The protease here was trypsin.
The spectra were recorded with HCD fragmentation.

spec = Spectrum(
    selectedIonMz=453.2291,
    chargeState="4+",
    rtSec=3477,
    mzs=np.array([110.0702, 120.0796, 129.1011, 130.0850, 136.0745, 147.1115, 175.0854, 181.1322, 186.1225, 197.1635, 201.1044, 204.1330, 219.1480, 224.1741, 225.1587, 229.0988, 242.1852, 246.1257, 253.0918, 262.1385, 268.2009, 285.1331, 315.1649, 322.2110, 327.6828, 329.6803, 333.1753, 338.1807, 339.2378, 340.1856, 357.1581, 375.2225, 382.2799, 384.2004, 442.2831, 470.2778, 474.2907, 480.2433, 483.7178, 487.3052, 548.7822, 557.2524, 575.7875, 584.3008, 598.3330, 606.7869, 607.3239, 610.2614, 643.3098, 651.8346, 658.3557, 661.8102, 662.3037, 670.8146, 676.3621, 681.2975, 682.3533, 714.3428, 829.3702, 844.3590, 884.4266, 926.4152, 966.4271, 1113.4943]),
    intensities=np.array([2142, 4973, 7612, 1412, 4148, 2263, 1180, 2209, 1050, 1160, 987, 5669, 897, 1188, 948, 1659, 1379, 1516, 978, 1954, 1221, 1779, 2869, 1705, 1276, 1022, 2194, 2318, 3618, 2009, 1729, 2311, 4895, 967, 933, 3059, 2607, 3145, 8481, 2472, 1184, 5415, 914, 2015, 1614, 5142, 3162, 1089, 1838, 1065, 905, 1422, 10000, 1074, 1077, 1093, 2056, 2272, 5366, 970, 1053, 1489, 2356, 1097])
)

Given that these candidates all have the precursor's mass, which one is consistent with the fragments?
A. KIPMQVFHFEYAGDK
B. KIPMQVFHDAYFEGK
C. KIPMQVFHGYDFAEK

KIPMQVFHDAYFEGK (B). Ion matches (b and y): 13 for A, 19 for B and 12 for C.

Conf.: near certain
Fragment ions: y1 at 147.1115, y2 at 204.1330, y3 at 333.1753, y4 at 480.2433, y5 at 643.3098, y6 at 714.3428, y7 at 829.3702, y8 at 966.4271, y8++ at 483.7178, y9 at 1113.4943, y9++ at 557.2524, y10++ at 606.7869, y11++ at 670.8146, b2 at 242.1852, b3 at 339.2378, b4 at 470.2778, b5 at 598.3330, b9++ at 548.7822, b10++ at 584.3008, y1-H2O at 129.1011, y1-NH3 at 130.0850, y2-H2O at 186.1225, y3-H2O at 315.1649, y11-H2O++ at 661.8102, y11-NH3++ at 662.3037, b2-H2O at 224.1741, b2-NH3 at 225.1587, b3-NH3 at 322.2110, b10-NH3++ at 575.7875, a4 at 442.2831, int(PM-CO) at 201.1044, int(PM) at 229.0988, int(HD) at 253.0918, int(FH) at 285.1331, int(PMQ) at 357.1581, int(VFH) at 384.2004, imm H at 110.0702, imm F at 120.0796, imm Y at 136.0745